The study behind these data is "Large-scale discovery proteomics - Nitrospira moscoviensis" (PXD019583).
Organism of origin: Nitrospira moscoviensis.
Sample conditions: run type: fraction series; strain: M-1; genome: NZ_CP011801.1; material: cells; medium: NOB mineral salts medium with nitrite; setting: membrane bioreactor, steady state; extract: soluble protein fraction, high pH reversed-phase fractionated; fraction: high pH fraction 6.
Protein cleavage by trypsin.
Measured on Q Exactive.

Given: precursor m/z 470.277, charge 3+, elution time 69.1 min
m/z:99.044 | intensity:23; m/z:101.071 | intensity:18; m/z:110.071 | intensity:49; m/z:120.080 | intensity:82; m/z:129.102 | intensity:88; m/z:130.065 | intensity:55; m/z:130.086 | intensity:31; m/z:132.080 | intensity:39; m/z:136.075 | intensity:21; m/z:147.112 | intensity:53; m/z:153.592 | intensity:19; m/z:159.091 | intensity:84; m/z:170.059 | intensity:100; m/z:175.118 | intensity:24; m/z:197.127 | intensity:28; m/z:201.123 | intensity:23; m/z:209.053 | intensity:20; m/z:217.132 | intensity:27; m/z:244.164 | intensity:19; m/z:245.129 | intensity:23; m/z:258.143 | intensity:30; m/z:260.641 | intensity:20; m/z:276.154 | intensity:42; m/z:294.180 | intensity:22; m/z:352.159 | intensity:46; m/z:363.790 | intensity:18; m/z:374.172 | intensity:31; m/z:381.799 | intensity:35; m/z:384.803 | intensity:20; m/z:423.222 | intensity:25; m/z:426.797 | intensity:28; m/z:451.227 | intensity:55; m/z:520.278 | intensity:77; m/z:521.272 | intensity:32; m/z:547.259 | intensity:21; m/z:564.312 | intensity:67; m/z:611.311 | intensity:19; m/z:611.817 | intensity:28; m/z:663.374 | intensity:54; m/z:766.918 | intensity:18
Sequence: VDHVIVILPFEK [almost certain]
PTMs: none | Chemical formula: C68H109N15O17 | Monoisotopic mass: 1407.8126 Da | Matched intensity: 53% | Protein match: Lipid-A-disaccharide synthase (lpxB, A0A0K2GG48) | Position in protein: 134-145 | Measured neutral mass: 1407.809 Da
Matched peaks:
m/z:99.044 | intensity:23 | ion:unknown; m/z:101.071 | intensity:18 | ion:unknown; m/z:110.071 | intensity:49 | ion:imm H; m/z:120.080 | intensity:82 | ion:imm F; m/z:129.102 | intensity:88 | ion:y(1)-H2O; m/z:130.065 | intensity:55 | ion:unknown; m/z:130.086 | intensity:31 | ion:y(1)-NH3; m/z:132.080 | intensity:39 | ion:unknown; m/z:136.075 | intensity:21 | ion:unknown; m/z:147.112 | intensity:53 | ion:y(1); m/z:153.592 | intensity:19 | ion:unknown; m/z:159.091 | intensity:84 | ion:unknown; m/z:170.059 | intensity:100 | ion:unknown; m/z:175.118 | intensity:24 | ion:unknown; m/z:197.127 | intensity:28 | ion:unknown; m/z:201.123 | intensity:23 | ion:unknown; m/z:209.053 | intensity:20 | ion:unknown; m/z:217.132 | intensity:27 | ion:int(PF-CO); m/z:244.164 | intensity:19 | ion:unknown; m/z:245.129 | intensity:23 | ion:int(PF); m/z:258.143 | intensity:30 | ion:y(2)-H2O; m/z:260.641 | intensity:20 | ion:y(4) 2+; m/z:276.154 | intensity:42 | ion:y(2); m/z:294.180 | intensity:22 | ion:unknown; m/z:352.159 | intensity:46 | ion:b(3); m/z:363.790 | intensity:18 | ion:unknown; m/z:374.172 | intensity:31 | ion:int(PFE); m/z:381.799 | intensity:35 | ion:unknown; m/z:384.803 | intensity:20 | ion:unknown; m/z:423.222 | intensity:25 | ion:y(3); m/z:426.797 | intensity:28 | ion:unknown; m/z:451.227 | intensity:55 | ion:b(4); m/z:520.278 | intensity:77 | ion:y(4); m/z:521.272 | intensity:32 | ion:unknown; m/z:547.259 | intensity:21 | ion:unknown; m/z:564.312 | intensity:67 | ion:b(5); m/z:611.311 | intensity:19 | ion:unknown; m/z:611.817 | intensity:28 | ion:unknown; m/z:663.374 | intensity:54 | ion:b(6); m/z:766.918 | intensity:18 | ion:unknown